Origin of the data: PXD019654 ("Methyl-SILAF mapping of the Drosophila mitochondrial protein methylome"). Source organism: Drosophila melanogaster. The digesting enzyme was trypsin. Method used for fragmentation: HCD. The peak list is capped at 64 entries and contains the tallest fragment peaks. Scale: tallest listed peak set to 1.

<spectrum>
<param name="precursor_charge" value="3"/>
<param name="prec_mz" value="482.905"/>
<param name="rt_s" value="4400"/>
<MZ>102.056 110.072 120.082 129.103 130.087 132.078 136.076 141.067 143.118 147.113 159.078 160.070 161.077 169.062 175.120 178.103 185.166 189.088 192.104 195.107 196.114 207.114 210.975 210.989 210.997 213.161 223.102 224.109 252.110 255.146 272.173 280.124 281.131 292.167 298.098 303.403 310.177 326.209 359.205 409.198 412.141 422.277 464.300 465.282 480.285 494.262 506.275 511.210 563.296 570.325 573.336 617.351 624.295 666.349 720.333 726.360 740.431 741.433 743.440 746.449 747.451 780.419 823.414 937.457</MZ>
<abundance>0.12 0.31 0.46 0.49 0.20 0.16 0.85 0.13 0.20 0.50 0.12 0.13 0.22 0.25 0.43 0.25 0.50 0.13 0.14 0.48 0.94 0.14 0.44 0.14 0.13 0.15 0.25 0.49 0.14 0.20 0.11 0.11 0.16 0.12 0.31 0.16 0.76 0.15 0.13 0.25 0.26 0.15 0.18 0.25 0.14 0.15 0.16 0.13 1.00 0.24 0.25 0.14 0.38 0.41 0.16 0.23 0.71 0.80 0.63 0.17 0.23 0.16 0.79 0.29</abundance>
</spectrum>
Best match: IVC(cam)HNPYGFSPR 99%
Molecular formula: C65H95N19O17S; Calculated mass: 1445.6874 Da; Intensity explained: 33%; Bonds covered: 9 of 11; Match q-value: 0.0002; Organism: Drosophila melanogaster
Labelled peaks:
| m/z | ion |
|---|---|
| 110.07 | H immonium |
| 120.08 | F immonium |
| 136.08 | Y immonium |
| 175.12 | y1 |
| 185.17 | a2 |
| 213.16 | b2 |
| 255.15 | y2-NH3 |
| 272.17 | y2 |
| 359.21 | y3 |
| 412.14 | C(cam)HN internal |
| 506.28 | y4 |
| 511.21 | VC(cam)HN internal |
| 563.30 | y5 |
| 624.30 | b5 |
| 726.36 | y6 |
| 823.41 | y7 |
| 937.46 | y8 |